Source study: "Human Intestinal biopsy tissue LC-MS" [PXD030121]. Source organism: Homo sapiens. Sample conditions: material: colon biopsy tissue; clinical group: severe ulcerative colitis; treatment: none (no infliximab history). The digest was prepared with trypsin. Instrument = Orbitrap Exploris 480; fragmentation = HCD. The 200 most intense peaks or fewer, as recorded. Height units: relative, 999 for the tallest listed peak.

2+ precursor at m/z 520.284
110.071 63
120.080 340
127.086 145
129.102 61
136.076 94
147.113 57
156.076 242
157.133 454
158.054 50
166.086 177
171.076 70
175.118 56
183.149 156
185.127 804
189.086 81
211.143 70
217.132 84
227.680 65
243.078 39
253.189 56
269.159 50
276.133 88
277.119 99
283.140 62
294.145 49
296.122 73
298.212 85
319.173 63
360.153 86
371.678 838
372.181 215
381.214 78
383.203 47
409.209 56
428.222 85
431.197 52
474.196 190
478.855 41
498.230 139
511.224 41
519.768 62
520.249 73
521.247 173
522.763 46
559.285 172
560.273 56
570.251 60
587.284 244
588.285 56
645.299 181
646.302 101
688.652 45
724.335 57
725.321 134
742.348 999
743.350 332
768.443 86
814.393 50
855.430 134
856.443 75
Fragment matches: imm. H 110.071, imm. F 120.080, y(1) 156.076, a(2) 157.133, internal LP-CO 183.149, b(2) 185.127, internal LP 211.143, y(2) 269.159, b(3) 298.212, internal PFD 360.153, y(6)²⁺ 371.678, y(6)²⁺ 13C 372.181, y(3) 383.203, y(7)²⁺ 428.222, internal PFDN 474.196, y(4) 498.230, internal PFDNL 587.284, internal PFDNL 13C 588.285, y(5) 645.299, y(5) 13C 646.302, y(6)-H2O 724.335, y(6)-NH3 725.321, y(6) 742.348, y(6) 13C 743.350, y(7) 855.430
Potential peptides:
* ALLPFDNLH	highly likely, 90%
Molecular formula: C49H74N12O13 | Matched intensity: 70% | Backbone bonds with an ion: 7 of 8 | Neutral mass: 1038.553 Da